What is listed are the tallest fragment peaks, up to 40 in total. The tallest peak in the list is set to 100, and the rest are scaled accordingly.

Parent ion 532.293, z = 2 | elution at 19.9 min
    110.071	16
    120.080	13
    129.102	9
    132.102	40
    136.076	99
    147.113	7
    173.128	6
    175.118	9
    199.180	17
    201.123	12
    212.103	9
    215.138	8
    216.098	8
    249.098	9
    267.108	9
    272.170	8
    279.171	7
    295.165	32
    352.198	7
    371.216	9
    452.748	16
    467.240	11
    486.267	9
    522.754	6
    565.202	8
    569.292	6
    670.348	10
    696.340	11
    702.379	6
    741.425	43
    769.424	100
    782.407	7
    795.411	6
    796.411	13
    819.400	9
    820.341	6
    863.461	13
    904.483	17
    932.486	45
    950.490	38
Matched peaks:
132.102  y1 +L
295.165  y2 +Y
863.461  y7
950.490  y8 +S
201.123  b2 +IS
486.267  b4 +ER
670.348  b6 +PS
769.424  b7 +V
932.486  b8 +Y
467.240  y8-NH3++
173.128  a2
741.425  a7
904.483  a8
136.076  imm(Y)
Suggested sequence: ISERPSVYL - 99%
Formula: C48H78N12O15
Matched intensity: 66%
Protein: Cylicin-2 (CYLC2, Q14093)
Precursor neutral mass: 1062.571 Da
Termini: one end was not made by the enzyme

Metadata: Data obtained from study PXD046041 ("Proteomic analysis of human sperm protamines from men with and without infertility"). The specimen is from Homo sapiens. Digested with trypsin. Instrument: Orbitrap Fusion Lumos.